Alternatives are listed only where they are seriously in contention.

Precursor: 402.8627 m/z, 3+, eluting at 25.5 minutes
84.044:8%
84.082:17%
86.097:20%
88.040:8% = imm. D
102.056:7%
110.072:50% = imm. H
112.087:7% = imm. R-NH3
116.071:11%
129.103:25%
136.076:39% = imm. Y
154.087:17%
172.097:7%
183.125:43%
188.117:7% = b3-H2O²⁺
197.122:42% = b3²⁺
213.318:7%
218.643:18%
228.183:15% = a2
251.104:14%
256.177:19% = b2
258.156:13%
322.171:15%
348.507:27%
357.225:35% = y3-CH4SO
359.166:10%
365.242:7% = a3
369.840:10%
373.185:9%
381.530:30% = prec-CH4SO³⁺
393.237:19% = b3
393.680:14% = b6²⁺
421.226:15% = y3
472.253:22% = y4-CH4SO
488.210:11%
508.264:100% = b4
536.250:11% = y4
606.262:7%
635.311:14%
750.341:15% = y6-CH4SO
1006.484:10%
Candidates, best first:
* RVHDYDM(ox)RV 0.99
Modified residues: oxidation on M7; Formula: C50H79N17O16S; Precursor mass error: +4.2 ppm; Intensity explained: 59%; Bond coverage: 5 of 8; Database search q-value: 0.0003; Organism: Homo sapiens; Observed mass: 1205.566 Da

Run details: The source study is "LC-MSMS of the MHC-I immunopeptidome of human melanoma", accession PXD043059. This sample is of Homo sapiens origin. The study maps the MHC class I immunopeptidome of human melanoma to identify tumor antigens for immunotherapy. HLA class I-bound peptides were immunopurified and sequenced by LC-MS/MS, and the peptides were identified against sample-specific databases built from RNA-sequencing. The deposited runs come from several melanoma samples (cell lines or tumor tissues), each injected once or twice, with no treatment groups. Sample details: extract: MHC class I immunoprecipitated peptides. These are peptides measured without any protease digest. MS used: orbitrap.